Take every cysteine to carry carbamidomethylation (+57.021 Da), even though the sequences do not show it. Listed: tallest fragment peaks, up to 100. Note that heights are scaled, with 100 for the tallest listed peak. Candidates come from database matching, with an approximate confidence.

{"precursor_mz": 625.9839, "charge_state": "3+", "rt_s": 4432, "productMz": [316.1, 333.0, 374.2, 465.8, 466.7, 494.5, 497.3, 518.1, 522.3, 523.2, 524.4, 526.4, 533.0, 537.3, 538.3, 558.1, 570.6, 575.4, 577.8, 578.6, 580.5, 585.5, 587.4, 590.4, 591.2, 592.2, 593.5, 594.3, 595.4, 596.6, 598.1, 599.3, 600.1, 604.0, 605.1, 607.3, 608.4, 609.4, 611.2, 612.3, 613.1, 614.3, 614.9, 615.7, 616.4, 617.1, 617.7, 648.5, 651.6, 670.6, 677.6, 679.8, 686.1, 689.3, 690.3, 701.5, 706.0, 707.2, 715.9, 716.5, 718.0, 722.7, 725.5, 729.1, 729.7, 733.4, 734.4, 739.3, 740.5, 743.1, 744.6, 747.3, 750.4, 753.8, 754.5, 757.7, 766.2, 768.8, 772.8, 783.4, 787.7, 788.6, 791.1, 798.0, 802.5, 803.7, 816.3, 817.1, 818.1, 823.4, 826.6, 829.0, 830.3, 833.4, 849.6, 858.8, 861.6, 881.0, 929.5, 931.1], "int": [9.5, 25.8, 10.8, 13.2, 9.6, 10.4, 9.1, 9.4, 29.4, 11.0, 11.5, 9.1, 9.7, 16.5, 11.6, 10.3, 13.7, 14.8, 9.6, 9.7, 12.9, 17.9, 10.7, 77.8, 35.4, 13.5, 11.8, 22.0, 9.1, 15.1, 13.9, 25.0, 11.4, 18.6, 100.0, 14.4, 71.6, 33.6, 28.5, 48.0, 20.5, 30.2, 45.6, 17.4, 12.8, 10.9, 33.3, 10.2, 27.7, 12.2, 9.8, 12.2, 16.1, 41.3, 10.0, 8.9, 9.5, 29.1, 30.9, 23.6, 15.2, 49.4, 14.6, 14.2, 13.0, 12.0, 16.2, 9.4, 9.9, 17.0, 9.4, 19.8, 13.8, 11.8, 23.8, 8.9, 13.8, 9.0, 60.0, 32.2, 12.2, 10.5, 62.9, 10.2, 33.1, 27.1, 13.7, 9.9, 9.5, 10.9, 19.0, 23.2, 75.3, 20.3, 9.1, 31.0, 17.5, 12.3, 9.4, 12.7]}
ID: (+42.01)-DIVMSQSPSSLAVSVGEK
Certainty: 90%
Explained intensity: 12%
Cleavages seen: 4 of 17
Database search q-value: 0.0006
Assignments:
333.0 → y3
594.3 → b11++
689.3 → y7
690.3 → y7 M+1
722.7 → b14++
772.8 → b15++
802.5 → y8

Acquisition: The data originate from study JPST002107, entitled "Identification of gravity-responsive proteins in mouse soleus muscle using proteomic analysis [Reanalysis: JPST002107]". Biological source: Mus musculus. Sample conditions: strain: C57BL/6J; material: soleus muscle; treatment: hypergravity. Proteins were subjected to digestion with trypsin. For these measurements the instrument was LTQ Orbitrap Elite. Fragments were measured at unit resolution, so match them within 0.5 m/z.